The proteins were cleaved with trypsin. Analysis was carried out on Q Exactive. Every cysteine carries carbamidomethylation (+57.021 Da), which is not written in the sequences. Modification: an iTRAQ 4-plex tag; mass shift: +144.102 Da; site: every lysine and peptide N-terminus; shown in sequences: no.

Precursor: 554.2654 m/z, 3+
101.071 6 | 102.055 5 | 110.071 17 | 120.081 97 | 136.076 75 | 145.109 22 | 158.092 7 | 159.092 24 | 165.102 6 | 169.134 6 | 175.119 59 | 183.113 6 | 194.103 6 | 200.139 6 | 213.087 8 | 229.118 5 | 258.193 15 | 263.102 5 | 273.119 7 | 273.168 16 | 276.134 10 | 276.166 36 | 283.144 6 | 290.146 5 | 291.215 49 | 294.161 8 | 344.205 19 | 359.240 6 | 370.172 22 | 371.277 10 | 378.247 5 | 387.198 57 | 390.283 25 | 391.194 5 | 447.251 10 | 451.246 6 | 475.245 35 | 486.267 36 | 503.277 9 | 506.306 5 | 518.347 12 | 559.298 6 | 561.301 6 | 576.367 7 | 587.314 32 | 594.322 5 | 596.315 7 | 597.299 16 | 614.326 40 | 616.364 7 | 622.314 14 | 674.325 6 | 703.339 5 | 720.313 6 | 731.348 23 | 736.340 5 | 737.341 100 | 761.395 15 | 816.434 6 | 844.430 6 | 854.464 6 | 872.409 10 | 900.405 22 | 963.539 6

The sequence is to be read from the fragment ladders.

In neutral form, the 3+ precursor at m/z 554.2654 has a mass of 1659.774 Da.

y ions in order from the C-terminus, measured from water plus a proton (19.018):
y1 175.119: +156.101 = R
y2 290.146: +115.027 = D
y3 387.198: +97.052 = P
y4 486.267: +99.069 = V
y5 614.326: +128.059 = Q
y6 761.395: +147.069 = F
Gap from the last y ion to MH+: 899.39 = residues left unassigned

b fragments, read from the N-terminus, starting with one proton (1.007):
b1 273.168: +272.161 = Q with the terminal +144.10
b2 344.205: +71.037 = A
b3 475.245: +131.040 = M
b4 622.314: +147.069 = F
b5 737.341: +115.027 = D
b6 900.405: +163.064 = Y

The peptide comes out as QAMFDYFQVPDR, calculated mass 1659.784 Da.

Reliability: 99%
Assigned peaks:
101.071: imm(Q)
120.081: imm(F)
136.076: imm(Y)
145.109: tag ion
158.092: y1-NH3
175.119: y1
194.103: y3++
213.087: internal PD
263.102: internal FD
273.119: y2-NH3
273.168: b1
276.134: internal FQ
290.146: y2
344.205: b2
370.172: y3-NH3
387.198: y3
447.251: a3
475.245: b3
486.267: y4
594.322: a4
596.315: y5-H2O
597.299: y5-NH3
614.326: y5
622.314: b4
720.313: b5-NH3
737.341: b5
761.395: y6
872.409: a6
900.405: b6